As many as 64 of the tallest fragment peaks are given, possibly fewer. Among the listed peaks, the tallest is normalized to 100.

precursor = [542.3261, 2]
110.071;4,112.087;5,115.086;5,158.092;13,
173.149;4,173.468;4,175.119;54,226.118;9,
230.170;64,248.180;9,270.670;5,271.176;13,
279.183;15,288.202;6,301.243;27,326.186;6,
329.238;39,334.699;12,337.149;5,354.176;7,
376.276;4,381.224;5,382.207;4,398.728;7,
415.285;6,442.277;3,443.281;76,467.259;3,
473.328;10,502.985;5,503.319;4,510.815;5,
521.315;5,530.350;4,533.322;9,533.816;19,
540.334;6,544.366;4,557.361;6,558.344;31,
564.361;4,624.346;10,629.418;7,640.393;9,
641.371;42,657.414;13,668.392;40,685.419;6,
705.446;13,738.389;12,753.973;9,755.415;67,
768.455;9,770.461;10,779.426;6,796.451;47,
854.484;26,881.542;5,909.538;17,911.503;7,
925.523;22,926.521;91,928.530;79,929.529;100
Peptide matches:
- (tmt)-VNPQQLR (confident)
Modified residues: a TMT 6/10/11-plex tag on the N-terminus
Molecular formula: C44[13C]4H83N14[15N]O13
Calculated mass: 1082.6399 Da
Error: -2.1 ppm
Bond coverage: 6 of 6
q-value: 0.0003
Protein: ATP synthase-like protein (CTHT_0058350, G0SCT4)
Neutral mass: 1082.638 Da
Residues whose order the peaks leave open: none
Ion assignments:
| m/z | ion |
|---|---|
| 443.281 | b2 |
| 755.415 | y6 |
| 230.170 | cleaved tag |
| 175.119 | y1 |
| 796.451 | b5 |
| 641.371 | y5 |
| 668.392 | b4 |
| 329.238 | b1 |
| 301.243 | a1 |
| 533.816 | p-NH3²⁺ |
| 909.538 | b6 |
| 158.092 | y1-NH3 |
| 271.176 | y2-NH3 |
| 738.389 | y6-NH3 |
| 624.346 | y5-NH3 |
| 226.118 | internal PQ |
| 640.393 | a4 |
| 533.322 | p-H2O²⁺ |
| 768.455 | a5 |
| 354.176 | internal PQQ |
| 415.285 | a2 |
| 540.334 | b3 |
| 779.426 | b5-NH3 |
| 288.202 | y2 |
| 881.542 | a6 |
| 112.087 | immonium R-NH3 |
| 467.259 | internal PQQL |

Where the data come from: Species of origin: Thermochaetoides thermophila. Experimental condition: strain: CGMCC 3.17990; material: mycelium; medium: CCM medium; time: 3 days growth; temperature: 30, 50 and 55 °C mixed in one TMT set; fraction: 18. Peptides were generated by digestion with trypsin. The fragmentation method was HCD, and the measurements were made on Q Exactive Plus.